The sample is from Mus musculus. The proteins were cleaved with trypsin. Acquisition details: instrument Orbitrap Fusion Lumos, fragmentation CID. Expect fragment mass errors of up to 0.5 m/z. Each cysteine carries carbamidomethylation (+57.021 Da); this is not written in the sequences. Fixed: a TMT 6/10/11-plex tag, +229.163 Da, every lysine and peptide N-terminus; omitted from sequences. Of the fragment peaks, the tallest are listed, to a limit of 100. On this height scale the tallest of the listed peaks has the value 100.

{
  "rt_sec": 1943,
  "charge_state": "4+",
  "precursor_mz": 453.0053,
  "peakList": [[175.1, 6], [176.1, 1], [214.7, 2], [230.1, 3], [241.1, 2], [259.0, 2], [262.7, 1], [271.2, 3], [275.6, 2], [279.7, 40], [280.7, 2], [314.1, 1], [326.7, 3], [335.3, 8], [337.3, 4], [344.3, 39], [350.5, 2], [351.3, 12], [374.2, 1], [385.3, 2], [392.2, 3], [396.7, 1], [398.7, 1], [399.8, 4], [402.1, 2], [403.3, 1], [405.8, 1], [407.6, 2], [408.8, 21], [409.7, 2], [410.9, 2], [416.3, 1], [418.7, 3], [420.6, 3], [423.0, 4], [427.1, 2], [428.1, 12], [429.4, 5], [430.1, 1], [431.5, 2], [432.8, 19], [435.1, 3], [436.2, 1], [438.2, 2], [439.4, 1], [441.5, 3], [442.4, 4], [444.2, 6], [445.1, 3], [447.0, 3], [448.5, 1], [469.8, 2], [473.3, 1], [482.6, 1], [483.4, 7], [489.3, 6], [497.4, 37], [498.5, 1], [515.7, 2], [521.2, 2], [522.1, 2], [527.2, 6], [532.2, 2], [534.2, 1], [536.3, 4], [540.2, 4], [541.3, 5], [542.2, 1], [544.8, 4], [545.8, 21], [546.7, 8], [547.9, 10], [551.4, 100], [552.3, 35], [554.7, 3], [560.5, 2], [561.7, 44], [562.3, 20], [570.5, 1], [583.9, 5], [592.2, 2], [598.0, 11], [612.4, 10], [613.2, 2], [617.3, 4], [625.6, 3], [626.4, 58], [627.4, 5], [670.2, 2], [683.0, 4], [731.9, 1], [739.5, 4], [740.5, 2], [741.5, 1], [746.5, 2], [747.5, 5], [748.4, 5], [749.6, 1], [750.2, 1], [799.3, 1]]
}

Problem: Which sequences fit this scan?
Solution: NKYEEEINRR
Probability correct: 99%

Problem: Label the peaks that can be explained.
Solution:
mz,ion
175.1,y(1) +R
279.7,y(4)++ +INR
408.8,y(6)++ +EE
351.3,b(2)++ +NK
432.8,b(3)++ +Y
497.4,b(4)++ +E
561.7,b(5)++ +E
626.4,b(6)++ +E
683.0,b(7)++ +I
428.1,y(3)-NH3
344.3,b(1) or y(5)++
545.8,b(9)+++ or y(8)-H2O++

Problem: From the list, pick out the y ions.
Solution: y1, y4 and y6.

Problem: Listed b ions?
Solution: b2, b3, b4, b5, b6 and b7.

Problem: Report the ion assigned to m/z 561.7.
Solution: The peak at m/z 561.7 is the ion b(5)++, which here means the first 5 residues (NKYEE), charge 2+.